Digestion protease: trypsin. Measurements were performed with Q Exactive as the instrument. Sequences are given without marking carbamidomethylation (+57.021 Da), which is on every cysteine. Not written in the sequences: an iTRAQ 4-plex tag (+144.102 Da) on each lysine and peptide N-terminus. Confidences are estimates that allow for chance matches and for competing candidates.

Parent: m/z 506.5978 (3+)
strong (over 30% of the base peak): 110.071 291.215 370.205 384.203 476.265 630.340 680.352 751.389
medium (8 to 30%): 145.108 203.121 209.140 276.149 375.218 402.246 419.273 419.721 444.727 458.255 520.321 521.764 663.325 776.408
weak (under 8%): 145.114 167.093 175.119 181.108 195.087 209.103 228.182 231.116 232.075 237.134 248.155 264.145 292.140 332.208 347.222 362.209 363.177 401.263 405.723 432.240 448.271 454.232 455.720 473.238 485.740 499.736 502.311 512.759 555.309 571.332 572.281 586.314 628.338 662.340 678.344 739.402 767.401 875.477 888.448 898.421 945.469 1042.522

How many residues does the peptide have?
Peptide length = 11 residues.

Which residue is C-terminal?
The residue is lysine (K).

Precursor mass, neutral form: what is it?
Neutral mass = 3 × (m/z − 1.00728) = 1516.772 Da.

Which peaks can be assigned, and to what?
291.215	y1
419.273	y2
520.321	y3
680.352	y4
751.389	y5
888.448	y6
444.727	y6²⁺
945.469	y7
473.238	y7²⁺
1042.522	y8
521.764	y8²⁺
276.149	b1
375.218	b2
476.265	b3
630.340	b5
767.401	b6
384.203	b6²⁺
419.721	b7²⁺
499.736	b8²⁺
401.263	y2-H2O
402.246	y2-NH3
502.311	y3-H2O
662.340	y4-H2O
663.325	y4-NH3
512.759	y8-H2O²⁺
458.255	b3-H2O
555.309	b4-H2O
248.155	a1
347.222	a2
448.271	a3
739.402	a6
167.093	internal-GH-CO
181.108	internal-HA-CO
195.087	internal-GH
209.103	internal-HA
232.075	internal-AC
292.140	internal-PGH
363.177	internal-PGHA
110.071	immonium H
145.108	whole tag

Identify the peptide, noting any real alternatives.
MVTPGHACTQK (99%)

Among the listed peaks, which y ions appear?
y1, y2, y3, y4, y5, y6, y7 and y8.

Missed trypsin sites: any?
No missed sites.

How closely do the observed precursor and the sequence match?
Calculated m/z 506.5984 implies an error of -1.2 ppm.

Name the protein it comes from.
Fructose-bisphosphate aldolase A (Aldoa, P05064), residues 233 to 243 (not unique: other genes encoding it, 1).